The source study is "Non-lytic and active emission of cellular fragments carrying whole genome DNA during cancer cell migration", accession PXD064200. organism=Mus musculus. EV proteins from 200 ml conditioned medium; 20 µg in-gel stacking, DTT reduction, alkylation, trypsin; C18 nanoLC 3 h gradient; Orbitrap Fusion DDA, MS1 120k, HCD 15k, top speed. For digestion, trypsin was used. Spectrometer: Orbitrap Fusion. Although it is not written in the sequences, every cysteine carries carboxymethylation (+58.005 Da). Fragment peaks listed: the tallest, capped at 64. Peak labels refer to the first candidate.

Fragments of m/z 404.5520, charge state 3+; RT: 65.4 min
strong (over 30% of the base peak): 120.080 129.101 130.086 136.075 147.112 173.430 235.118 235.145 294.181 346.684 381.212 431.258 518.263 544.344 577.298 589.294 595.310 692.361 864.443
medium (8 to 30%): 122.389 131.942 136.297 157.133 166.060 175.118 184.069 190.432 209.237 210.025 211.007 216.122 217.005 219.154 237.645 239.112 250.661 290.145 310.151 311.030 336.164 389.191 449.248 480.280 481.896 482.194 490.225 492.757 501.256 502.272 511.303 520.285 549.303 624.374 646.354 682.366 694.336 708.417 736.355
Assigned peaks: 120.08 [immonium F], 129.10 [y1-H2O], 130.09 [y1-NH3], 147.11 [y1], 216.12 [b4-H2O²⁺], 294.18 [y2], 310.15 [int HTA], 336.16 [int PHT], 346.68 [y6²⁺], 381.21 [y3], 449.25 [b4], 480.28 [y4], 501.26 [y9²⁺], 502.27 [b5-H2O], 520.29 [b5], 577.30 [y5-H2O], 595.31 [y5], 692.36 [y6], 864.44 [y8]
Leading candidate: LPHTAPS[Formyl]VSFK - fairly high, 90%
Mods: formylation on S7 | Monoisotopic mass: 1210.6346 Da | Mass error: -0.4 ppm | Share of listed intensity explained: 42% | Bonds covered: 9 of 10 | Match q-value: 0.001 | Protein: Integrin alpha-2 (Itga2, Q62469) | Protein's organism: Mus musculus | Measured neutral mass: 1210.634 Da